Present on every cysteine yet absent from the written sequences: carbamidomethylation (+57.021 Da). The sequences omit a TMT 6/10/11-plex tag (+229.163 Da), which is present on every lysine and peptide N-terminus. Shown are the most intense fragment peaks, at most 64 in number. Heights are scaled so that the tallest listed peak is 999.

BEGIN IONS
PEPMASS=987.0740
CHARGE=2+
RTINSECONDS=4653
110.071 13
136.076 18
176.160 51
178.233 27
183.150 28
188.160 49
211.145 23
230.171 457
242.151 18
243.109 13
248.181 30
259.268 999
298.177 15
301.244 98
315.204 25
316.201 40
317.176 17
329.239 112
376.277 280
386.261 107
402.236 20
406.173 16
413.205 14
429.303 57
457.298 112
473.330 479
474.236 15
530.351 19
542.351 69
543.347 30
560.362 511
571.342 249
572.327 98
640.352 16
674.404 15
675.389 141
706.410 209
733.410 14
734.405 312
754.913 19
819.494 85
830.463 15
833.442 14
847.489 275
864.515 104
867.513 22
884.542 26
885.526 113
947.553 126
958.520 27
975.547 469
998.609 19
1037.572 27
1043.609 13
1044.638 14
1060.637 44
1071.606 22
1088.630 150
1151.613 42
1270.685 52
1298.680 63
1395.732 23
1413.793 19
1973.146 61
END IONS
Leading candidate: VGANYLQLPIN[Deamidated]SPK 0.99
Mods: deamidation on N11 | Elemental formula: C85[13C]8H151N19[15N]2O25 | Backbone bonds with an ion: 12 of 13 | Species: Bacillus subtilis | Precursor neutral mass: 1972.133 Da
Peak annotations: {"imm(Y)": 136.076, "int. LP-CO": 183.150, "int. LP": 211.145, "cleaved tag": 230.171, "int. LQ": 242.151, "int. GAN": 243.109, "a1": 301.244, "b1": 329.239, "y1": 376.277, "b2": 386.261, "int. GANY": 406.173, "int. PIN[Deamidated]S": 413.205, "a3": 429.303, "b3": 457.298, "y2": 473.330, "y3-H2O": 542.351, "a4": 543.347, "y3": 560.362, "b4": 571.342, "y4": 675.389, "a5": 706.410, "b5": 734.405, "a6": 819.494, "b6-NH3": 830.463, "b6": 847.489, "y6-H2O": 867.513, "y6": 885.526, "a7": 947.553, "b7-NH3": 958.520, "b7": 975.547, "y7": 998.609, "a8": 1060.637, "b8-NH3": 1071.606, "b8": 1088.630, "b11": 1413.793, "prec": 1973.146}

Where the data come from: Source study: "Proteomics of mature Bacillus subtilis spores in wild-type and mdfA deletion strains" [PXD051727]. Origin (species): Bacillus subtilis PY79. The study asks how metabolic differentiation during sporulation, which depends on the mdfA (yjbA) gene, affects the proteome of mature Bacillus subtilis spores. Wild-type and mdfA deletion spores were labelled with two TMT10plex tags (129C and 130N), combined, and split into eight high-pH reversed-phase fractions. Recorded for this sample: strain: PY79; material: mature spores; extract: high pH reversed-phase peptide fraction; fraction: 5. The protein sample was treated with trypsin for digestion. MS instrument: Orbitrap Fusion.